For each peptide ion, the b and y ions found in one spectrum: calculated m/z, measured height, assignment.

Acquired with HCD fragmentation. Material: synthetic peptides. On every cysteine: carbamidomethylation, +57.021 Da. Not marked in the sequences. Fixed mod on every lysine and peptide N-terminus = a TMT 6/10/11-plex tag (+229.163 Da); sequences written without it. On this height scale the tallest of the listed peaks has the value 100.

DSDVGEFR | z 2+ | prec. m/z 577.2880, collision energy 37
175.119: 46 [y1]; 322.187: 81 [y2]; 345.197: 20 [b1];
432.229: 7 [b2]; 508.251: 7 [y4]; 547.256: 100 [b3];
607.320: 84 [y5]; 646.325: 22 [b4]; 703.346: 49 [b5];
722.347: 5 [y6]; 809.379: 50 [y7]; 832.389: 84 [b6];
979.457: 13 [b7]

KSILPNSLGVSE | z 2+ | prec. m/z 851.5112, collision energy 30
235.092: 8 [y2]; 334.161: 2 [y3]; 391.182: 1 [y4];
504.266: 2 [y5]; 556.366: 5 [b6²⁺]; 587.428: 3 [b1];
599.882: 17 [b7²⁺]; 656.424: 35 [b8²⁺]; 684.934: 74 [b9²⁺];
734.469: 100 [b10²⁺]; 777.985: 40 [b11²⁺]; 787.544: 6 [b3];
802.394: 16 [y8]; 900.628: 30 [b4]; 915.478: 3 [y9];
1111.724: 3 [b6]; 1198.756: 3 [b7]; 1311.840: 3 [b8];
1368.861: 3 [b9]; 1467.930: 1 [b10]

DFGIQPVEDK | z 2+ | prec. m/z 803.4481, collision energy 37
345.197: 82 [b1]; 376.276: 100 [y1]; 491.303: 26 [y2];
492.266: 27 [b2]; 549.287: 90 [b3]; 620.345: 23 [y3];
662.371: 54 [b4]; 719.414: 7 [y4]; 790.430: 53 [b5];
816.466: 61 [y5]; 887.482: 3 [b6]; 944.525: 5 [y6];
986.551: 4 [b7]; 1057.609: 2 [y7]; 1114.631: 5 [y8];
1115.593: 4 [b8]; 1230.620: 6 [b9]; 1261.699: 4 [y9]

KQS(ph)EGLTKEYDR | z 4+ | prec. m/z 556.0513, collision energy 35
175.119: 100 [y1]; 294.218: 11 [b1²⁺]; 358.247: 14 [b2²⁺];
453.209: 11 [y3]; 470.258: 2 [y5²⁺]; 506.267: 4 [b4²⁺];
577.324: 4 [y7²⁺]; 590.332: 8 [b9³⁺]; 591.320: 4 [b6²⁺];
605.835: 17 [y8²⁺]; 670.356: 20 [y9²⁺]; 683.029: 21 [b11³⁺]